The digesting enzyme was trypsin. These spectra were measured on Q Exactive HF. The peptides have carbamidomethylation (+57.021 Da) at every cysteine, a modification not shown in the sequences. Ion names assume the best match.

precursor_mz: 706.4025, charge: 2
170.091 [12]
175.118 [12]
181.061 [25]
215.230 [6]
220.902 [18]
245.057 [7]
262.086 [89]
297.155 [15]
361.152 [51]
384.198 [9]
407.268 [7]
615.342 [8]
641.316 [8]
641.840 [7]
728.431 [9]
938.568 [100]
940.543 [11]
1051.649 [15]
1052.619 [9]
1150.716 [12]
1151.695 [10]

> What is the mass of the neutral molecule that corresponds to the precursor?
Applying (m/z − 1.00728) × 2 yields 1410.790 Da.

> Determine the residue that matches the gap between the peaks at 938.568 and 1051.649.
The distance between the peaks is 113.081, which fits the residue mass of leucine or isoleucine (L/I), 113.084.

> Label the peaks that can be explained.
175.118 (y1), 615.342 (y5), 728.431 (y6), 938.568 (y8), 1051.649 (y9), 1150.716 (y10), 262.086 (b2), 361.152 (b3), 245.057 (b2-17), 297.155 (b3-64)

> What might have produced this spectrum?
NM[Oxidation]VLPLLTLPER (high)

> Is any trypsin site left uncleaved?
No site was missed.

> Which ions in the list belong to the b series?
b2 and b3.

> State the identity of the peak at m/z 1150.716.
m/z 1150.716 is y10: the last 10 residues (VLPLLTLPER), charge 1+.

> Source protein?
Immunoglobulin A1 protease (iga, Q97QP7, Streptococcus pneumoniae), residues 1493 to 1504.